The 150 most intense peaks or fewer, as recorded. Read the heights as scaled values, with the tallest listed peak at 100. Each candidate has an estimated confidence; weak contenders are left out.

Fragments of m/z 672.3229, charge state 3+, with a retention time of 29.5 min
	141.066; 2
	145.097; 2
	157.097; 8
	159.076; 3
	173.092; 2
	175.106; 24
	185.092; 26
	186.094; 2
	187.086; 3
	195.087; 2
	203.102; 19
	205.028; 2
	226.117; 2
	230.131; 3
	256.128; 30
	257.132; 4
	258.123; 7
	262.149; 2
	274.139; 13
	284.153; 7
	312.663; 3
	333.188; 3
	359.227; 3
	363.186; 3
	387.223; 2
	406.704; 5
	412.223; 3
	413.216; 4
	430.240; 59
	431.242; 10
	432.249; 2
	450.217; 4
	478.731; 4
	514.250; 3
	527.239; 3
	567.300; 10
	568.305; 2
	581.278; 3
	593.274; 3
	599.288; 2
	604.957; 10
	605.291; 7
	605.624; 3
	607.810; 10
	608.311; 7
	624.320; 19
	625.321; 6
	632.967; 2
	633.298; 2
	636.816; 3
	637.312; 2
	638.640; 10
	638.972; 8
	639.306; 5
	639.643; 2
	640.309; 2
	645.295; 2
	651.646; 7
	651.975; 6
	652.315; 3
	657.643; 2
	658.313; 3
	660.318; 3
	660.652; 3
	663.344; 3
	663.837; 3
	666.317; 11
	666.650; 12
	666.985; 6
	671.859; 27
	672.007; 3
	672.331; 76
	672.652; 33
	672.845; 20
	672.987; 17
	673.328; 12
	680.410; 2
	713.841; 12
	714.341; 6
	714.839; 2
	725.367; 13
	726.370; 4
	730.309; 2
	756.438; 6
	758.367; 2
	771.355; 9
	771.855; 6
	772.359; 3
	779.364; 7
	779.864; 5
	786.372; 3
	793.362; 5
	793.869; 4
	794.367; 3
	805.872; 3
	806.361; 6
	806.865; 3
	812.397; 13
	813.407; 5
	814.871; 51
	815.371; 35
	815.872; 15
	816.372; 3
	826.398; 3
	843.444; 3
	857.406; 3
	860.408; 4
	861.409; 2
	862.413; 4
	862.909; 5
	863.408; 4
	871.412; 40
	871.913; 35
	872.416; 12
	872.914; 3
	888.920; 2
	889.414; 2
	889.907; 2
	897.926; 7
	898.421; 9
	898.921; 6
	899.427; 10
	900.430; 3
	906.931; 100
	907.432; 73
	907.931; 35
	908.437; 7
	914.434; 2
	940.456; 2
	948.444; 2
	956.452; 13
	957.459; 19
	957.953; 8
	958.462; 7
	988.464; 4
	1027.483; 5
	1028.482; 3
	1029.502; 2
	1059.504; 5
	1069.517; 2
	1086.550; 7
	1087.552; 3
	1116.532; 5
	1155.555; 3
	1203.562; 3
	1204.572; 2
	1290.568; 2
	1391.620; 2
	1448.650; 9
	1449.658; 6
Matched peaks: 262.149 y2+, 333.188 y3+, 430.240 y4+, 567.300 y5+, 284.153 y5++, 624.320 y6+, 312.663 y6++, 725.367 y7+, 363.186 y7++, 812.397 y8+, 406.704 y8++, 899.427 y9+, 450.217 y9++, 956.452 y10+, 478.731 y10++, 1027.483 y11+, 514.250 y11++, 1155.555 y12+, 713.841 y14++, 771.355 y15++, 814.871 y16++, 871.412 y17++, 581.278 y17+++, 906.931 y18++, 604.957 y18+++, 957.459 y19++, 638.640 y19+++, 203.102 b2+, 274.139 b3+, 387.223 b4+, 860.408 b8+, 988.464 b9+, 1059.504 b10+, 1116.532 b11+, 1203.562 b12+, 1448.650 b15+, 793.362 b16++, 413.216 y4-NH3+, 805.872 y16-H2O++, 806.361 y16-NH3++, 862.413 y17-H2O++, 897.926 y18-H2O++, 898.421 y18-NH3++, 948.444 y19-H2O++, 185.092 b2-H2O+, 256.128 b3-H2O+, 593.274 b12-H2O++, 175.106 a2+, 359.227 a4+, 666.317 prec-H2O+++, 141.066 internal-TG-H2O, 145.097 internal-TA-CO, 159.076 internal-TG, 173.092 internal-TA, 195.087 internal-GH, 186.094 b2-H2O+ M+1, 257.132 b3-H2O+ M+1, 431.242 y4+ M+1, 432.249 y4+ M+2, 568.305 y5+ M+1, 605.291 y18+++ M+1, 605.624 y18+++ M+2, 625.321 y6+ M+1, 638.972 y19+++ M+1, 639.306 y19+++ M+2, 639.643 y19+++ M+3, 666.650 prec-H2O+++ M+1, 666.985 prec-H2O+++ M+2, 714.341 y14++ M+1, 714.839 y14++ M+2, 726.370 y7+ M+1, 771.855 y15++ M+1, 772.359 y15++ M+2, 793.869 b16++ M+1, 794.367 b16++ M+2, 806.865 y16-NH3++ M+1, 813.407 y8+ M+1, 815.371 y16++ M+1, 815.872 y16++ M+2, 816.372 y16++ M+3, 861.409 b8+ M+1, 862.909 y17-H2O++ M+1, 863.408 y17-H2O++ M+2, 871.913 y17++ M+1, 872.416 y17++ M+2, 872.914 y17++ M+3, 898.921 y18-NH3++ M+1, 900.430 y9+ M+1, 907.432 y18++ M+1, 907.931 y18++ M+2, 908.437 y18++ M+3, 957.953 y19++ M+1, 958.462 y19++ M+2, 1028.482 y11+ M+1, 1204.572 b12+ M+1, 1449.658 b15+ M+1
Putative peptide: TTALSDRDQAGSSTGHPASR
Confidence: almost certain
Formula: C79H131N29O33 | Calculated monoisotopic mass: 2013.9464 Da | Mass error: +0.2 ppm | Intensity explained: 74% | Backbone bonds with an ion: 17 of 19 | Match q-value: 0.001 | Species: Mus musculus

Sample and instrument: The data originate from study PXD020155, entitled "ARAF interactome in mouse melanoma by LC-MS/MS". The origin of the sample is Mus musculus. Conditions of this sample: strain: NRAS-mutated mouse melanoma cells; material: cultured melanoma cells; medium: HAM F-12 with 10% fetal bovine serum; extract: anti-ARAF immunoprecipitation, on-bead tryptic digest. Protease: trypsin. Spectra were recorded on Q Exactive HF-X using HCD fragmentation.